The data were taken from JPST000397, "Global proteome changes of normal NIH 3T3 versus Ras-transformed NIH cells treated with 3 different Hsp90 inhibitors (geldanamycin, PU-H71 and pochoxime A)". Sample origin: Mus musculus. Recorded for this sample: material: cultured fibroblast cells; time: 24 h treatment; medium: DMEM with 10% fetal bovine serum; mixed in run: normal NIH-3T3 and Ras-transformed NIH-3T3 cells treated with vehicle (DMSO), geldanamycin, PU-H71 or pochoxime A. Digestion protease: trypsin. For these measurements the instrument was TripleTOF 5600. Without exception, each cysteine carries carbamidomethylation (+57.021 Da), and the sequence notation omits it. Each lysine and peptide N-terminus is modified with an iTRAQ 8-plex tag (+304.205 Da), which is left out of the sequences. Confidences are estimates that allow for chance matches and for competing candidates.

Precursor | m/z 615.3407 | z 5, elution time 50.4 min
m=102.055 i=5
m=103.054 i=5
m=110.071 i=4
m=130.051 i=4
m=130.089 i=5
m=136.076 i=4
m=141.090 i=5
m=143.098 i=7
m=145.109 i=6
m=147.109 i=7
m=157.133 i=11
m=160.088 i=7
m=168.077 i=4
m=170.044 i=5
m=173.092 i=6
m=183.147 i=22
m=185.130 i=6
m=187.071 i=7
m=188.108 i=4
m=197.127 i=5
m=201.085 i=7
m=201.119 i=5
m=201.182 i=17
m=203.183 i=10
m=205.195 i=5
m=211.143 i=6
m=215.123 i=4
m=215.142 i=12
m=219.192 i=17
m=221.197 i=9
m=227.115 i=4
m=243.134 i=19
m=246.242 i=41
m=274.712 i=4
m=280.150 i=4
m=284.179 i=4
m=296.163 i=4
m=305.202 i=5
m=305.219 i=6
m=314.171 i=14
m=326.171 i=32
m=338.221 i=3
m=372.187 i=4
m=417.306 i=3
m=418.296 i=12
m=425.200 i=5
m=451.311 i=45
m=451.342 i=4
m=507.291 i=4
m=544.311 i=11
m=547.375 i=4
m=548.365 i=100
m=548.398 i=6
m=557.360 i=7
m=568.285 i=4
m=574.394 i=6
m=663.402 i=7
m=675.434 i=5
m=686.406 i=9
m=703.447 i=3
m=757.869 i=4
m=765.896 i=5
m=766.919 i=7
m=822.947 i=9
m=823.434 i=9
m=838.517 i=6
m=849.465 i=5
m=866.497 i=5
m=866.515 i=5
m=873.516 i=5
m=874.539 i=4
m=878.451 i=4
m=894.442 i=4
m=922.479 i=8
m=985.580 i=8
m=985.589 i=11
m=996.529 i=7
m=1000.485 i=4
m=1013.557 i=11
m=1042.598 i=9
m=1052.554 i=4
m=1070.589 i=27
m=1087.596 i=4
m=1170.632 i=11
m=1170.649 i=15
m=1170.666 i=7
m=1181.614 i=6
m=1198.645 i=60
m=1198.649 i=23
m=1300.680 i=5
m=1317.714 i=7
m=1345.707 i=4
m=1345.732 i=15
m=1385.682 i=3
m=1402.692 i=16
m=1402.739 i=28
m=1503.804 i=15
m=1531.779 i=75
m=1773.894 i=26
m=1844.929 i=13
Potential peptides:
#1 IREYFGQFGEIEAIELPIDPK (firm)
Modifications: only the fixed ones
Chemical formula: C129[13C]14H222N32[15N]2O40
Theoretical neutral mass: 3071.6793 Da
Precursor error: -4.0 ppm
Cleavages seen: 16 of 20
Species: Mus musculus
Neutral mass: 3071.667 Da
Residues the ladder does not order: I14-I18
Identified fragments:
548.365	y2
1531.779	b10
451.311	y1
326.171	internal PID
1402.739	b9
1070.589	b6
1773.894	b12
1198.649	b7
183.147	internal LP-CO
243.134	internal EI
1170.649	a7
1345.732	b8
314.171	internal IEA
1844.929	b13
418.296	b1
1013.557	b5
1042.598	a6
686.406	b3-NH3
822.947	b11++
985.580	a5
996.529	b5-NH3
1317.714	a8
187.071	internal GE
663.402	y3
201.085	internal EA
574.394	b2
211.143	internal LP
173.092	internal EA-CO
1181.614	b7-NH3
675.434	a3
849.465	b4-NH3
866.497	b4
102.055	immonium E
507.291	b5++
136.076	immonium Y
878.451	b12-H2O++
757.869	b10-NH3++
703.447	b3